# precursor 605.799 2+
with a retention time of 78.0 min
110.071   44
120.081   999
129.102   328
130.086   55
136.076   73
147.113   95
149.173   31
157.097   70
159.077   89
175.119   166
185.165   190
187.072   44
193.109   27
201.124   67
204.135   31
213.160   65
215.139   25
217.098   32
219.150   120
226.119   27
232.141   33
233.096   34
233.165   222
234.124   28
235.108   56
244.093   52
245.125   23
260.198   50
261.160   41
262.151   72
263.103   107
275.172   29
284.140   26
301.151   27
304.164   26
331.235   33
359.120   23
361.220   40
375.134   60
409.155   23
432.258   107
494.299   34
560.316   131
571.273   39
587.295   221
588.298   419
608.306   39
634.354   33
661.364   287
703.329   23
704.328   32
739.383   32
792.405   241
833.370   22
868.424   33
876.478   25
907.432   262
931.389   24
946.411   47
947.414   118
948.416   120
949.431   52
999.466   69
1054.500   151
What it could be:
1. GVFN[+0.9840]MTQAVSR (prob. 0.99)
Mods: deamidation on N4
Elemental formula: C51H83N15O17S
Monoisotopic mass: 1209.5812 Da
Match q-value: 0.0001
From protein: 3-oxoacyl-[acyl-carrier-protein] reductase (fabG, D5RE93)
Protein positions: 113-123
Taxon: Fusobacterium nucleatum
Annotated peaks:
ion	m/z
immonium F	120.081
a2	129.102
b2	157.097
y1	175.119
int. MT	233.096
int. FN[+0.9840]-CO	235.108
y2-NH3	245.125
y2	262.151
int. FN[+0.9840]	263.103
int. TQA	301.151
b3	304.164
y3	361.220
y4	432.258
y5	560.316
y6	661.364
y7	792.405
y8	907.432
y9	1054.500

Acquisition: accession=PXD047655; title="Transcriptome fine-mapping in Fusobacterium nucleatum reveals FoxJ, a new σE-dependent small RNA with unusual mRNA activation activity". Origin (species): Fusobacterium nucleatum subsp. nucleatum ATCC 23726. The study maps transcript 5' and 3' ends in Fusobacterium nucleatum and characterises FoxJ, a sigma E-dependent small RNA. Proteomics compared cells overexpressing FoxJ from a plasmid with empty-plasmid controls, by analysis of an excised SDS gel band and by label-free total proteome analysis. Experimental condition: strain: ATCC 23726; material: cells; genome: NZ_CP028109.1. The protease used was trypsin. Fragmentation by HCD; spectra measured on Orbitrap Fusion.